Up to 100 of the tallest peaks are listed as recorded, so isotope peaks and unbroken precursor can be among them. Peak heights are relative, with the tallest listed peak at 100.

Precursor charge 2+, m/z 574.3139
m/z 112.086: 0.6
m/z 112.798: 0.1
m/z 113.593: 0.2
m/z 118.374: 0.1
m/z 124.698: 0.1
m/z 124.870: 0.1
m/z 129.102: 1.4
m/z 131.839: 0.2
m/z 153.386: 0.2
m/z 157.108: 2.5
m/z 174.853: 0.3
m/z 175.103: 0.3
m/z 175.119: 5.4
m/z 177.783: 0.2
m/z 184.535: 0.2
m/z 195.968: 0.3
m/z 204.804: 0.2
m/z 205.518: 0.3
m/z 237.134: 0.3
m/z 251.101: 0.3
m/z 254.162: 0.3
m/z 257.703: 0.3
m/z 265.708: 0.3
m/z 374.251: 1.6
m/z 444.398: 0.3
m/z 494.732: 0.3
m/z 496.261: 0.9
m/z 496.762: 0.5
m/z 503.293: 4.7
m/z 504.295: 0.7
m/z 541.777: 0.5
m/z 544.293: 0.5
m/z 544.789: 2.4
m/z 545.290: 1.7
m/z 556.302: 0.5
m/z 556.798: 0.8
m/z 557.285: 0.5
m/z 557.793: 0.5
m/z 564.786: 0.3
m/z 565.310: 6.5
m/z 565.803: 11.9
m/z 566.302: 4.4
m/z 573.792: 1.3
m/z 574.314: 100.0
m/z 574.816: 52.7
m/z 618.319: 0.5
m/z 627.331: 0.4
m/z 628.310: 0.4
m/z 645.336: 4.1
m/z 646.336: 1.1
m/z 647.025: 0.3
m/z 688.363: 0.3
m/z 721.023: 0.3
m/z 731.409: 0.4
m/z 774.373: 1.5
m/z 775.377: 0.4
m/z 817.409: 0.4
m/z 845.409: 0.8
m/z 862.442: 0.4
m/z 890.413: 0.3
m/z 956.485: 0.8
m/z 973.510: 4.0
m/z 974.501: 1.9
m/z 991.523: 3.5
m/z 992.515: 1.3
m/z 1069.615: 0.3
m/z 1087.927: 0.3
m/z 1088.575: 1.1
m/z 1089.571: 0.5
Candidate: RPYIDEAKR
Confidence in the match: 0.99
Runners-up: none close
Mods: none
Precursor error: -1.1 ppm
Bonds covered: 8 of 8
Neutral mass: 1146.613 Da
Order not fixed by the main ion series: none
Peak identities: y1 175.119, y3 374.251, y4 503.293, y5 618.319, y6 731.409, y8 991.523, y8²⁺ 496.261, b2 254.162, b5 645.336, b6 774.373, b7 845.409, b8 973.510, y1-H2O 157.108, y8-NH3 974.501, b2-NH3 237.134, b5-H2O 627.331, b5-NH3 628.310, b8-NH3 956.485, parent-H2O²⁺ 565.310, parent-NH3²⁺ 565.803, parent²⁺ 574.314, imm(R-NH3) 112.086, y8²⁺ 13C 496.762, y4 13C 504.295, parent-NH3²⁺ 13C 566.302, parent²⁺ 13C 574.816, b5 13C 646.336, b6 13C 775.377

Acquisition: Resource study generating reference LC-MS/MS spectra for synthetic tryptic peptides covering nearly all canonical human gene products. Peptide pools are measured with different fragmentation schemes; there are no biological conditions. Experimental condition: run type: standard. Fragmentation | HCD. The peptides are synthetic standards.